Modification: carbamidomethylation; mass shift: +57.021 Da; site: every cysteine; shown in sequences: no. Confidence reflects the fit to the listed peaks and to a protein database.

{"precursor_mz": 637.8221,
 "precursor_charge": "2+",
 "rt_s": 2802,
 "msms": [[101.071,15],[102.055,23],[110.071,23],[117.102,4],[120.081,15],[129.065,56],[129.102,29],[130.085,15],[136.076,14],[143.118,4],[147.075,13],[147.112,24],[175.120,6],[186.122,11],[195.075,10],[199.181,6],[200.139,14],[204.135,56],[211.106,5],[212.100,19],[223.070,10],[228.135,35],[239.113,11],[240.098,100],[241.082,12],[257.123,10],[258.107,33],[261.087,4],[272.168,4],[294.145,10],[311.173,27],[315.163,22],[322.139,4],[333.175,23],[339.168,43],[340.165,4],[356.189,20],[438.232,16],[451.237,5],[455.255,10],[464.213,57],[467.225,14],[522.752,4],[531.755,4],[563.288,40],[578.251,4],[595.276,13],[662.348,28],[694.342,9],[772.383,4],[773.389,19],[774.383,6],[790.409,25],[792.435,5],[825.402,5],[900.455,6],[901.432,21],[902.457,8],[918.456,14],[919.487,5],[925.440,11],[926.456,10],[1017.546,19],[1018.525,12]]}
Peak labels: immonium Q (101.07), a1 (102.06), y1-H2O (129.10), y1-NH3 (130.09), y1 (147.11), y2-H2O (186.12), internal-QV-CO (200.14), y2 (204.14), internal-QV (228.14), b2-H2O (240.10), b2-NH3 (241.08), internal-QQ (257.12), b2 (258.11), internal-ME (261.09), y3-H2O (315.16), y3 (333.18), b3-H2O (339.17), internal-QVQ (356.19), y4 (464.21), b4-H2O (467.23), y5 (563.29), b5-H2O (595.28), y6 (662.35), b6-H2O (694.34), y7-NH3 (773.39), y7 (790.41), y8-H2O (900.46), y8-NH3 (901.43), y8 (918.46), b8-NH3 (925.44), y9 (1017.55)
Proposed peptide: EQVQQVVMEGK
How sure: 99%
Modifications: none; Chemical formula: C53H91N15O19S; Matched intensity: 69%; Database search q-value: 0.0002; Organism: Saccharomyces cerevisiae; Residues the ladder does not order: E1-Q2

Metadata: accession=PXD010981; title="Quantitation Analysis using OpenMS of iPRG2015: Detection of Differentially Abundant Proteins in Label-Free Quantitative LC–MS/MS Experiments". Species of origin: Saccharomyces cerevisiae. Sample details: strain: S288c (ATCC 204508); material: tryptic digest of whole cells with spiked-in protein digests; spike-in mixture: sample 1. Proteolysis was carried out with trypsin. Fragment spectra were generated by HCD and measured on Q Exactive.